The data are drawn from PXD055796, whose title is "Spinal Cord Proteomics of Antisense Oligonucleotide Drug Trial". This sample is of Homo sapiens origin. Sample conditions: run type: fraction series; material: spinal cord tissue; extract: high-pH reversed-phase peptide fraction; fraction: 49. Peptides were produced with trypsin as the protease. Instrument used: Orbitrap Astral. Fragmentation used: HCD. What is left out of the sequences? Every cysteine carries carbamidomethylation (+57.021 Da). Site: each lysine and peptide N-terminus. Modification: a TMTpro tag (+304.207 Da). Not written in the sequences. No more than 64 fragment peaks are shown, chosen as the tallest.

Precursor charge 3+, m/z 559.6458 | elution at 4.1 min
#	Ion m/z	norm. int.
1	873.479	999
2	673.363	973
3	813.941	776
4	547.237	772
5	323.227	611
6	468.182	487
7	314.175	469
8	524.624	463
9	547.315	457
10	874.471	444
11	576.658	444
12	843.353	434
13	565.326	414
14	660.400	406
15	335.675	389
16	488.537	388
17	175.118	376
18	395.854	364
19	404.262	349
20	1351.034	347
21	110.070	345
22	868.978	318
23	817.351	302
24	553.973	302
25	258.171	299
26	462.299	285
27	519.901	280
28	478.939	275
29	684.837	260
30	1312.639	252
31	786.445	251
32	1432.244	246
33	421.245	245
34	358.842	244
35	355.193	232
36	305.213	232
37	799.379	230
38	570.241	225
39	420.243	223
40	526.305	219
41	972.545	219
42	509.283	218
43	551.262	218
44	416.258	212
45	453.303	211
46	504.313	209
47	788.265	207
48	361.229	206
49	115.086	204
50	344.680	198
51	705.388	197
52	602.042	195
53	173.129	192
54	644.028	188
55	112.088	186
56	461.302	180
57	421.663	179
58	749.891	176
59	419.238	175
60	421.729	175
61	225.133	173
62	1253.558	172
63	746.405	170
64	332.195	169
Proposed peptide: DQR[+0.9840]VSLEQQLR [60%] / DQ[+0.9840]RVSLEQQLR [30%]
The site of the modification is ambiguous.
Protein: Tyrosine-protein phosphatase non-receptor type 23 (PTPN23, Q9H3S7) | Observed mass: 1675.916 Da
Ions assigned, taking the likeliest candidate: 112.09 Imm-R-NH3, 175.12 y1, 305.21 intact tag, 344.68 b3-NH3++, 416.26 y3, 420.24 b1, 553.97 parent-NH3+++, 565.33 y9++, 673.36 y5, 705.39 b3, 786.45 y6, 873.48 y7, 874.47 b5-NH3, 972.55 y8